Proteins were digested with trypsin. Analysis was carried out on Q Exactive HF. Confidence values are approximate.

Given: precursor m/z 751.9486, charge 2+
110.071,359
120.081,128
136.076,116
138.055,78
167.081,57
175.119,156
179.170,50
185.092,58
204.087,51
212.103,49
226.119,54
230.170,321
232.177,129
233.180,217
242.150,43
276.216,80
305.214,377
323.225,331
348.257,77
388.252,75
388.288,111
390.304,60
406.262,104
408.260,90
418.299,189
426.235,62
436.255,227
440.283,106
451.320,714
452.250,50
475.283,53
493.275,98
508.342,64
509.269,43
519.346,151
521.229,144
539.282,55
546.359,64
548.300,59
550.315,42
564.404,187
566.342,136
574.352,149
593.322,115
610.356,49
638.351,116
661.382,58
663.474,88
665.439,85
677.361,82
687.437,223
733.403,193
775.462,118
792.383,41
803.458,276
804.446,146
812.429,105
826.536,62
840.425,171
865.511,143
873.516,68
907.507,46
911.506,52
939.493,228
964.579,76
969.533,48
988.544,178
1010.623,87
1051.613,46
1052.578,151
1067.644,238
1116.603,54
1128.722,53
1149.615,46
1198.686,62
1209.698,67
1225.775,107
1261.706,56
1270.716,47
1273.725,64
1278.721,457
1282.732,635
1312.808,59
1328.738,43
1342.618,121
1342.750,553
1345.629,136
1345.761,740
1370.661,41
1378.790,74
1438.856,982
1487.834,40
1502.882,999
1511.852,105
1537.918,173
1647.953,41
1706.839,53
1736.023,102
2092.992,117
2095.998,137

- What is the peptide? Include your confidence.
  [TMTpro]-MGPSYVLK[TMTpro]
P(correct): 99%

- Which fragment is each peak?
  - Imm-Y, 136.08
- whole tag, 305.21
- a1, 408.26
- b1, 436.26
- y1, 451.32
- b2, 493.28
- y2, 564.40
- y3, 663.47
- b4, 677.36
- a5, 812.43
- y4, 826.54
- b5, 840.43
- b6, 939.49
- y6, 1010.62
- b7, 1052.58
- y7, 1067.64
- p, 1502.88
Likely co-fragmented peptide: [TMTpro]-SNSPLPSIQLQPQSPSASK[TMTpro]K[TMTpro] [z=4] - b3 593.32, b5 803.46, y5 1128.72, y6 1225.78, y7 1312.81, y9 1537.92